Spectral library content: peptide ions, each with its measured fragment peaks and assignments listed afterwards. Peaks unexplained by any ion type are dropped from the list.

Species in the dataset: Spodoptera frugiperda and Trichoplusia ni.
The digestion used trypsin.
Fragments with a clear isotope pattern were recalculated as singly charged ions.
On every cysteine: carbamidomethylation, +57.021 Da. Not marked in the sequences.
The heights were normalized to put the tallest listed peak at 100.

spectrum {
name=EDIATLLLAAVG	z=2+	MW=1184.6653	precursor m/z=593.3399
mass/charge  height       assignment
======================================
143.118      13           internal AV-28
171.113      14           internal AV
175.108      50           y2
185.129      8            internal IA
227.066      9            b2-18
227.175      6            internal LL
242.150      5            internal AAV
245.077      20           b2
246.145      6            y3
256.166      8            internal LAA
268.166      9            internal IAT-18
286.177      5            internal IAT
298.212      6            internal LLA
328.222      5            internal TLL
340.151      15           b3-18
340.258      5            internal LLL
355.234      6            internal LAAV
358.161      10           b3
369.249      7            internal LLAA
399.261      11           internal IATL
411.188      9            b4-18
429.199      4            b4
512.237      21           b5-18
530.247      8            b5
625.320      52           b6-18
643.331      35           b6
728.417      10           a7
738.404      67           b7-18
756.415      100          b7
851.489      43           b8-18
869.499      65           b8
922.526      22           b9-18
940.537      18           b9
}
Estimated confidence: 99%

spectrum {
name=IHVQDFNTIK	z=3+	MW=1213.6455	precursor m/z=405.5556
mass/charge  height       assignment
======================================
120.081      100          F immonium
129.102      21           y1-18
130.086      16           y1-17
147.113      35           y1
198.088      4            internal NT-18
216.098      8            internal NT
237.135      4            internal HV
251.150      73           b2
260.197      12           y2
350.220      33           b3
361.244      7            y3
458.264      16           y4-17
475.287      15           y4
478.273      4            b4
480.219      13           internal HVQD
576.277      7            b5-17
593.302      31           b5
}
Estimated confidence: 99%

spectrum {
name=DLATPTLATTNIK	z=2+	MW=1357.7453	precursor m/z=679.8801
mass/charge  height       assignment
======================================
129.102      4            y1-18
147.112      4            y1
171.113      4            internal TP-28
173.092      6            internal AT
199.107      5            internal TP
201.124      37           a2
229.119      42           b2
260.198      2            y2
282.148      1            b3-18
294.182      5            internal PTL-18
300.156      24           b3
312.191      1            internal PTL
373.208      1            a4
383.187      1            b4-18
401.205      9            b4
475.286      4            y4
521.302      2            y10-18^2
556.819      5            y11-18^2
576.332      11           y5
647.377      12           y6
760.457      10           y7
861.502      11           y8
940.537      2            y9-18
941.541      2            y9-17
958.557      100          y9
1059.608     13           y10
1112.635     1            y11-18
1130.641     10           y11
}
Estimated confidence: 99%

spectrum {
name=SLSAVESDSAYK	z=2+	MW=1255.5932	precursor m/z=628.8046
mass/charge  height       assignment
======================================
129.102      7            y1-18
130.086      3            y1-17
131.082      4            internal SA-28
136.076      4            Y immonium
147.113      16           y1
159.076      8            internal SA
173.129      86           a2
201.123      38           b2
229.119      4            internal VE
258.145      6            internal SAV
270.145      20           b3-18
288.156      13           b3
310.176      11           y2
341.182      16           b4-18
359.192      4            b4
381.214      2            y3
468.245      13           y4
583.272      3            y5
670.305      28           y6
781.344      4            y7-18
799.347      75           y7
898.416      55           y8
951.451      2            y9-18
969.452      31           y9
1038.476     3            y10-18
1056.484     100          y10
}
Estimated confidence: 99%